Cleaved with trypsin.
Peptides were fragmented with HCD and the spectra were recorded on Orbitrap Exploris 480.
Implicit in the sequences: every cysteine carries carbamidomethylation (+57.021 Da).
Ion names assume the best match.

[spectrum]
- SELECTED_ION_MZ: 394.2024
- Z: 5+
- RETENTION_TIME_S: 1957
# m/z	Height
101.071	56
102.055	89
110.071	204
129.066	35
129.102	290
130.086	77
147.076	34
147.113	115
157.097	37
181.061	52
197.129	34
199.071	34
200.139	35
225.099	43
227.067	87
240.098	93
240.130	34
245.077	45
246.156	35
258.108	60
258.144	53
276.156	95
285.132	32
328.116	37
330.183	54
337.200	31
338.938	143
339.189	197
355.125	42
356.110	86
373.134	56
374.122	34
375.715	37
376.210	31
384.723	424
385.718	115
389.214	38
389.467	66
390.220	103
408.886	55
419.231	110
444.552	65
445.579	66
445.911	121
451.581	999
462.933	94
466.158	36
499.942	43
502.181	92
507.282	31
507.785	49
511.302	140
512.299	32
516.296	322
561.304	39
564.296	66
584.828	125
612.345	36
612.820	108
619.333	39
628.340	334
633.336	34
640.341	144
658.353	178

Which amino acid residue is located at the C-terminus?
K = lysine.

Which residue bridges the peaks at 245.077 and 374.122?
Peak-to-peak difference 129.045; matches glutamate (E), residue mass 129.043.

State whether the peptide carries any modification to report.
None to report.

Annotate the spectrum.
147.113: y1
516.296: y9 2+
584.828: y10 2+
390.220: y10 3+
628.340: y11 2+
419.231: y11 3+
451.581: y12 3+
245.077: b2
374.122: b3
502.181: b4
129.102: y1-H2O
130.086: y1-NH3
507.785: y9-NH3 2+
619.333: y11-H2O 2+
227.067: b2-H2O
356.110: b3-H2O
102.055: a1
225.099: internal SH
240.098: internal EQ-H2O
258.108: internal EQ
355.125: internal DEQ-H2O
373.134: internal DEQ
101.071: immonium Q
110.071: immonium H

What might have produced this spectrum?
EDEQIPSHPPRRPSHGK, very strong

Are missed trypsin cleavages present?
Missed sites: 1, after R11.